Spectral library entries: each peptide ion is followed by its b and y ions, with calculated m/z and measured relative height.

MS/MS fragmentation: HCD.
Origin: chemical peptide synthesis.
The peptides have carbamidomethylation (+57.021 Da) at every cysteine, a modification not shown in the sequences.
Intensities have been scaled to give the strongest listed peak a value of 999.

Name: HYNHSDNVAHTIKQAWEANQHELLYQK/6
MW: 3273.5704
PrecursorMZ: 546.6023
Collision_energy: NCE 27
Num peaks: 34
147.113 82 y1
275.171 33 y2
276.619 98 b4++
301.130 33 b2
320.135 33 b5++
377.649 33 b6++
392.504 65 b10+++
415.172 16 b3
426.187 33 b11+++
434.670 131 b7++
438.235 65 y3
484.204 131 b8++
519.723 82 b9++
543.939 999 y13+++
549.266 33 b14+++
551.319 65 y4
572.945 49 b15+++
586.807 49 y9++
588.253 16 b10++
622.325 197 y10++
629.323 33 y15+++
634.971 16 b16+++
638.776 16 b11++
664.403 115 y5
686.846 197 y11++
700.701 49 y17+++
746.387 49 y18+++
779.886 65 y12++
793.445 82 y6
815.405 33 y13++
879.434 16 y14++
908.760 16 b23+++
930.504 33 y7
946.455 16 b24+++

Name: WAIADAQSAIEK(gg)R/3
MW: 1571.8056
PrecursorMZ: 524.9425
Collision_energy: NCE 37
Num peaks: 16
175.119 829 y1
258.124 410 b2
330.195 80 y4++
417.257 519 y2
442.245 100 b4
546.299 829 y3
557.272 220 b5
628.309 150 b6
659.383 989 y4
730.421 679 y5
756.367 70 b7
817.453 999 y6
945.511 150 y7
1016.548 160 y8
1131.575 100 y9
1202.612 70 y10

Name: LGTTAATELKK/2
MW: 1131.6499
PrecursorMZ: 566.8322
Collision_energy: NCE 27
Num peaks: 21
147.113 263 y1
171.113 245 b2
272.160 280 b3
275.208 158 y2
345.213 18 y6++
373.208 70 b4
380.732 53 y7++
388.292 140 y3
431.256 263 y8++
444.245 105 b5
481.779 806 y9++
510.290 824 y10++
515.282 70 b6
618.382 438 y5
689.419 999 y6
760.456 999 y7
858.457 53 b9
861.504 771 y8
962.552 298 y9
986.552 53 b10
1019.573 456 y10

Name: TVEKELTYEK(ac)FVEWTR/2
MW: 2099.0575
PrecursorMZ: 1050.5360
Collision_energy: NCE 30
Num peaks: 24
175.119 190 y1
201.123 470 b2
276.167 190 y2
330.166 260 b3
458.261 190 b4
462.246 390 y3
587.304 789 b5
591.289 420 y4
690.357 200 y5
700.388 390 b6
801.435 180 b7
837.425 360 y6
885.957 450 y13++
950.478 250 y14++
964.499 120 b8
1007.531 440 y7
1093.541 60 b9
1136.573 609 y8
1263.647 60 b10
1299.637 799 y9
1400.684 999 y10
1509.784 50 b12
1513.769 609 y11
1642.811 539 y12

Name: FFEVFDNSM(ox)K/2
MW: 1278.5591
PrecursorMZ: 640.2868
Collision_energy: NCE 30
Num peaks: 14
147.113 100 y1
294.148 90 y2
295.144 959 b2
379.163 40 y6++
381.180 130 y3
424.187 689 b3
495.223 210 y4
523.255 70 b4
610.250 310 y5
757.319 929 y6
856.387 719 y7
985.430 999 y8
986.425 270 b8
1132.498 190 y9

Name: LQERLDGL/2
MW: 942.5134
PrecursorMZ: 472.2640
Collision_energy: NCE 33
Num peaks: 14
132.102 190 y1
189.123 120 y2
242.150 150 b2
304.150 20 y3
378.206 20 b6++
406.717 150 b7++
415.722 10 y7++
527.294 90 b4
573.336 140 y5
640.378 30 b5
702.378 999 y6
755.405 170 b6
812.426 250 b7
830.437 709 y7

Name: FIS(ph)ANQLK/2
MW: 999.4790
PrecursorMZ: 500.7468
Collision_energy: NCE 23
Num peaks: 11
147.113 80 y1
260.197 40 y2
261.160 360 b2
388.255 20 y3
427.213 160 y7++
428.158 70 b3
502.298 80 y4
573.336 110 y5
613.238 10 b5
740.334 999 y6
853.418 50 y7

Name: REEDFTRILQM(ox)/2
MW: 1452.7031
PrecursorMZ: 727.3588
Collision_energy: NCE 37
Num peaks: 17
166.053 140 y1
286.151 110 b2
294.112 40 y2
389.672 50 b6++
407.196 30 y3
415.194 190 b3
467.723 410 b7++
520.266 20 y8++
524.265 110 b8++
530.221 999 b4
580.807 290 b9++
644.836 470 b10++
677.289 290 b5
778.337 130 b6
924.497 80 y7
934.438 20 b7
1297.609 20 y10

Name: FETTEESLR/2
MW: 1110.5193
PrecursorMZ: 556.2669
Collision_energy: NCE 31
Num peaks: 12
175.119 90 y1
277.118 480 b2
288.203 30 y2
367.688 30 y6++
375.235 100 y3
378.166 50 b3
418.211 20 y7++
504.278 170 y4
633.320 240 y5
734.368 330 y6
835.416 999 y7
964.458 140 y8